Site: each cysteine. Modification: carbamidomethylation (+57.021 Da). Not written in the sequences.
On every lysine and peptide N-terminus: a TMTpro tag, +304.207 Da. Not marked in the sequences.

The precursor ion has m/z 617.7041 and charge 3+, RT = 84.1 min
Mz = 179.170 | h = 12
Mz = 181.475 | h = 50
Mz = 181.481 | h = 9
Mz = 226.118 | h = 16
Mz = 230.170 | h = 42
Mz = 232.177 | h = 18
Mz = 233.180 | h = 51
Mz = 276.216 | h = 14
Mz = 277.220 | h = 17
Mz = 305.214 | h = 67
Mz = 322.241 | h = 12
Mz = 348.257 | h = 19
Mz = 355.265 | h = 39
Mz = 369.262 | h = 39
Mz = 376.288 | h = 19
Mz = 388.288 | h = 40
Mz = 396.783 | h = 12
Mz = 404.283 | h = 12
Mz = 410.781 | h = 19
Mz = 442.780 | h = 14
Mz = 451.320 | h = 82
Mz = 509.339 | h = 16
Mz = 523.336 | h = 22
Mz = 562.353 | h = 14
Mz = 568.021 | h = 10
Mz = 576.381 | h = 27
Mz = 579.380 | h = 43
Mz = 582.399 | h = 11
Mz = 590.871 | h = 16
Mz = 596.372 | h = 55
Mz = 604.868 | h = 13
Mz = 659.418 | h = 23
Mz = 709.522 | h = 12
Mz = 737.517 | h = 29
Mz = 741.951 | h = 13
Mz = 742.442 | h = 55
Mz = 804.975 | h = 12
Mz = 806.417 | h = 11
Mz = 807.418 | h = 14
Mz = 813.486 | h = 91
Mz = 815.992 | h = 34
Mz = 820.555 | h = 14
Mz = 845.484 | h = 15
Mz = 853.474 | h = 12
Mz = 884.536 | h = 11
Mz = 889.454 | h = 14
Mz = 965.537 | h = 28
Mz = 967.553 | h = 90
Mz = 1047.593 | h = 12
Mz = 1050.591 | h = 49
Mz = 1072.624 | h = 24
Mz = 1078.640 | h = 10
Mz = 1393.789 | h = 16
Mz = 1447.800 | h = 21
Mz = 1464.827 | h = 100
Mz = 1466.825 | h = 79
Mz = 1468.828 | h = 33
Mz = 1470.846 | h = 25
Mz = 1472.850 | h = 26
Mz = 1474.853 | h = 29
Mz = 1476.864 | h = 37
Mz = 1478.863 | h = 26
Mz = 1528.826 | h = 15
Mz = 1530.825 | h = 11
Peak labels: whole tag at 305.214, b1²⁺ at 369.262, b2²⁺ at 442.780, y1 at 451.320, y2-NH3 at 562.353, y2 at 579.380, p-CH4SO³⁺ at 596.372, a1 at 709.522, b1 at 737.517, y3 at 742.442, b2-CH4SO at 820.555, y4-NH3 at 853.474, y5 at 967.553, y6-CH4SO at 1050.591
Shortlist:
- KM[Oxidation]PQYQK	0.99
PTMs: oxidation on M2
Precursor error: -0.1 ppm
Explained intensity: 32%
Backbone bonds with an ion: 5 of 6
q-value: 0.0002
Observed mass: 1850.090 Da

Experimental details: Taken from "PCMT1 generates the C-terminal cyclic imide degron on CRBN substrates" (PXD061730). Organisms in this study: Homo sapiens and Mus musculus. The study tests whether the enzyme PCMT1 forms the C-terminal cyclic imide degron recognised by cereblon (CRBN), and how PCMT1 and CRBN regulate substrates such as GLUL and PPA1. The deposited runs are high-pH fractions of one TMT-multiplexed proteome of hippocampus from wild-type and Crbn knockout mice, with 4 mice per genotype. Experimental condition: run type: fraction series; material: hippocampus; tmt channels: wild type and Crbn knockout mice (4 each); fraction: 10. The peptides result from digestion with trypsin. Spectra were recorded on Orbitrap Eclipse using HCD fragmentation.